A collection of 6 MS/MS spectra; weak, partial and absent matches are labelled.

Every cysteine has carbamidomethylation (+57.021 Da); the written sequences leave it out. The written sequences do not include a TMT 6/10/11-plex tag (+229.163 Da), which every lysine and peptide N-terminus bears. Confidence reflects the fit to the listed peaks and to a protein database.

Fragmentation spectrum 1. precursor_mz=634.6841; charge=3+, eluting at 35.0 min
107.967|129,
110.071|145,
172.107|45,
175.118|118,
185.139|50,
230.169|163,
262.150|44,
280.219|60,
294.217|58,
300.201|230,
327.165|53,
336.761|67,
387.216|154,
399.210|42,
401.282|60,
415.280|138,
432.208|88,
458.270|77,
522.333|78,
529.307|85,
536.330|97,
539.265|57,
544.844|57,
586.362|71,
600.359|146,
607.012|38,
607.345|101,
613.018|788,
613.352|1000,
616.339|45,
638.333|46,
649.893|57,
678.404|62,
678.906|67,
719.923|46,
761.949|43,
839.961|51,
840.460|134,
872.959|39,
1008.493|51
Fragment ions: 175.118 y1 +R, 262.150 y2 +S, 399.210 y3 +H, 294.217 b1^2+ +K, 415.280 b3^2+ +LE, 536.330 b6^2+ +GGQ, 600.359 b7^2+ +Q, 649.893 b8^2+ +V, 678.404 b9^2+ +G, 539.265 y5-CH4SO, 638.333 y6-CH4SO, 1008.493 y10-CH4SO, 613.018 precursor-CH4SO^3+, 110.071 imm. H, 230.169 whole tag, 613.352 precursor-CH4SO^3+ M+1, 678.906 b9^2+ M+1
Peptide: KLEGGQQVGM[Oxidation]HSR isolated at M+1 99%
Modifications: oxidation on M10 | Molecular formula: C74[13C]8H139N23[15N]2O24S | Backbone bonds with an ion: 9 of 12 | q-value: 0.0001 | Precursor neutral mass: 1901.030 Da (M+1 peak) | Order not fixed by the main ion series: L2-E3, G4-Q6

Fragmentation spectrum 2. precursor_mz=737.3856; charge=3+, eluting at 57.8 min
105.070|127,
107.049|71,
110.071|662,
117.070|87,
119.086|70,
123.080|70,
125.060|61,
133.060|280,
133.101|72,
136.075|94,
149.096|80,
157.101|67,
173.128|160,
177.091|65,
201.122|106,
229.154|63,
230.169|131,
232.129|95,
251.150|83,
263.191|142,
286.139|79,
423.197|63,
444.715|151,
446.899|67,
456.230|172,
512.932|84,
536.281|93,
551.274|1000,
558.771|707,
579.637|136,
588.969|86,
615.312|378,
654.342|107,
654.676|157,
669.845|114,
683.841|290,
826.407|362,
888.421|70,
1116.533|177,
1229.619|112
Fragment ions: 133.060 y1 +N, 232.129 y2 +V, 888.421 b5, 444.715 b5^2+, 1116.533 b7 +ID, 558.771 b7^2+, 1229.619 b8 +L, 615.312 b8^2+, 683.841 b9^2+ +H, 826.407 b12^2+ +LGD, 173.128 internal TV-CO, 201.122 internal TV, 251.150 internal LH, 286.139 internal LGD, 423.197 internal HLGD, 110.071 imm. H, 230.169 whole tag
Peptide: EREEDIDLHLGDILTVN 90%
Modifications: only the fixed ones | Molecular formula: C92[13C]4H157N24[15N]O34 | Mass error: -3.6 ppm | Backbone bonds with an ion: 7 of 16 | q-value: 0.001 | Precursor neutral mass: 2209.135 Da | Order not fixed by the main ion series: E1-D5, I6-D7, L10-D12, I13-T15

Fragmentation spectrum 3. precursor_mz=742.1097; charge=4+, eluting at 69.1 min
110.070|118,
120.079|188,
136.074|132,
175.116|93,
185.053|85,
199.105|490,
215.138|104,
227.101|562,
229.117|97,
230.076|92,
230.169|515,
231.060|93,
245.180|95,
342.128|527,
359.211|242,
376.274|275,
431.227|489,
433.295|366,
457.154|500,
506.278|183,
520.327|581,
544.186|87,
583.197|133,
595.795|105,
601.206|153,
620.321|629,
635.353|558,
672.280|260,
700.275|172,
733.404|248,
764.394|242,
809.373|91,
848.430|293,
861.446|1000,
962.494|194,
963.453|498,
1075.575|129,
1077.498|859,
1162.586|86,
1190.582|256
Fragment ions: 376.274 y1 +K, 433.295 y2 +G, 520.327 y3 +S, 635.353 y4 +D, 764.394 y5 +E, 861.446 y6 +P, 431.227 y6^2+, 962.494 y7 +T, 1075.575 y8 +L, 359.211 b1 +E, 506.278 b2 +F, 620.321 b3 +N, 733.404 b4 +L, 848.430 b5 +D, 963.453 b6 +D, 1077.498 b7 +N, 1190.582 b8 +I, 1162.586 a8, 199.105 internal TP, 215.138 internal LT, 227.101 internal PE, 229.117 internal LD, 230.076 internal DN, 231.060 internal DD, 342.128 internal PED, 457.154 internal PEDD, 544.186 internal PEDDS, 601.206 internal PEDDSG, 120.079 imm. F, 230.169 whole tag
Peptide: EFNLDDNIPEDDSGVLTPEDSGK isolated at M+1 99%
Modifications: only the fixed ones | Molecular formula: C121[13C]8H200N28[15N]2O49 | Backbone bonds with an ion: 16 of 22 | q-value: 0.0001 | Precursor neutral mass: 2964.410 Da (M+1 peak) | Order not fixed by the main ion series: P9-V15

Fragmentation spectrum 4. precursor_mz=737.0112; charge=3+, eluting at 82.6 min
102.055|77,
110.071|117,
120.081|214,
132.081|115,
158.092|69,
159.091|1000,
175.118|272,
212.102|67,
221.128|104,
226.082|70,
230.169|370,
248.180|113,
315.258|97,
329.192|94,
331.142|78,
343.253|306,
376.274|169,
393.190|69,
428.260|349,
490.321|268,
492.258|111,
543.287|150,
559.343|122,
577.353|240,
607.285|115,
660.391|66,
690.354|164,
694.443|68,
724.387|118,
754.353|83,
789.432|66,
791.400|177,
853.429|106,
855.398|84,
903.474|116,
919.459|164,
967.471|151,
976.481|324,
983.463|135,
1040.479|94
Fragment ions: 175.118 y1 +R, 393.190 y3 +AM[Oxidation], 492.258 y4 +V, 607.285 y5 +D, 754.353 y6 +F, 855.398 y7 +T, 1040.479 y10 +GGA, 343.253 b1 +L, 490.321 b2 +F, 577.353 b3 +S, 983.463 b6 +M[Dioxidation]EN, 158.092 y1-NH3, 329.192 y3-CH4SO, 428.260 y4-CH4SO, 543.287 y5-CH4SO, 690.354 y6-CH4SO, 791.400 y7-CH4SO, 919.459 y9-CH4SO, 976.481 y10-CH4SO, 559.343 b3-H2O, 315.258 a1, 102.055 imm. E, 120.081 imm. F, 159.091 imm. W, 230.169 whole tag
Peptide: LFSM[Dioxidation]ENWGGATFDVAM[Oxidation]R 45%; or LFSMENW[Dioxidation]GGATFDVAM[Oxidation]R 40%
Localization is not certain.
Precursor neutral mass: 2208.012 Da

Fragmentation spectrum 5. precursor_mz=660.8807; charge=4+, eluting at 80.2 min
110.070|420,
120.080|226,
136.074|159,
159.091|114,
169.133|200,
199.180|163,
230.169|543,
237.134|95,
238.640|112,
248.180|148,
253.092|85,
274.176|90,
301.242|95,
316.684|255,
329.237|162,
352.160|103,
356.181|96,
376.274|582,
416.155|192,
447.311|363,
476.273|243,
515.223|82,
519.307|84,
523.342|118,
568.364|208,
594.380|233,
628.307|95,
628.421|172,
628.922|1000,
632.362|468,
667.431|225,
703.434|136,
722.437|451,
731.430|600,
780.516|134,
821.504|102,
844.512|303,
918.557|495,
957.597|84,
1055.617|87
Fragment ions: 376.274 y1 +K, 447.311 y2 +A, 594.380 y3 +F, 722.437 y5 +GA, 821.504 y6 +V, 918.557 y7 +P, 1055.617 y8 +H, 329.237 b1 +V, 476.273 b2 +M[Oxidation], 632.362 b4 +VG, 731.430 b5 +V, 844.512 b6 +I, 957.597 b7 +I, 568.364 b4-CH4SO, 667.431 b5-CH4SO, 780.516 b6-CH4SO, 301.242 a1, 703.434 a5, 237.134 internal HV, 253.092 internal DH, 352.160 internal DHV, 416.155 internal YDH, 515.223 internal YDHV, 110.070 imm. H, 120.080 imm. F, 136.074 imm. Y, 230.169 whole tag
Peptide: VM[Oxidation]VGVIILYDHVHPVGAFAK isolated at M+1 99%
Modifications: oxidation on M2 | Molecular formula: C119[13C]8H201N27[15N]2O29S | Backbone bonds with an ion: 13 of 19 | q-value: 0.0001 | Precursor neutral mass: 2639.494 Da (M+1 peak) | Order not fixed by the main ion series: V3-G4, L8-V12, G16-A17

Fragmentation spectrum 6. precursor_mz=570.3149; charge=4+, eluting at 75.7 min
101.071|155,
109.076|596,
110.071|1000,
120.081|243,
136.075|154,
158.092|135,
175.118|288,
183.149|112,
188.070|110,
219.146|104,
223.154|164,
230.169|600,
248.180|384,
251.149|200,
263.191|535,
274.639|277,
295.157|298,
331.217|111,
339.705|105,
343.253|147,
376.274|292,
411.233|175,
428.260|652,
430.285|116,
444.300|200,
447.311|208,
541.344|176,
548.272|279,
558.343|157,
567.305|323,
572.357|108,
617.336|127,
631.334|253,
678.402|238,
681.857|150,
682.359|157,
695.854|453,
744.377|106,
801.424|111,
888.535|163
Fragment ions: 376.274 y1 +K, 447.311 y2 +A, 331.217 b1 +T, 444.300 b2 +L, 572.357 b3 +Q, 430.285 y2-NH3, 101.071 imm. Q, 110.071 imm. H, 120.081 imm. F, 230.169 whole tag
Peptide: TLQQCLFLHFQAN[Deamidated]AK 20%; or TLQQCLFLHFQANAK isolated at M+1 10%; or TLQQCLFLHFQ[Deamidated]ANAK 5%; or something unlisted 65%
Either deamidation, or the instrument picked a heavier isotope.
Precursor neutral mass: 2277.230 Da

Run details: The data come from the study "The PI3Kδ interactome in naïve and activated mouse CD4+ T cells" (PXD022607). Source species: Mus musculus. Affinity purification of biotin-tagged PI3K p110δ from primary mouse CD4+ T cells, compared with control purifications from BirA-only mice, identifies the p110δ interactome. Purifications from unstimulated and TCR-stimulated cells were compared, and the interactome of naïve CD4+ T cells was compared with that of IL-2-expanded T cell blasts. Three independent experiments were TMT10plex-labelled and pooled. Experimental condition: material: CD4+ T cell blasts; extract: streptavidin affinity purification; mixed: p110δ-AviTag vs control pull-down, unstimulated vs TCR-stimulated. Enzyme: trypsin. Instrument used: Q Exactive Plus. Fragmentation used: HCD.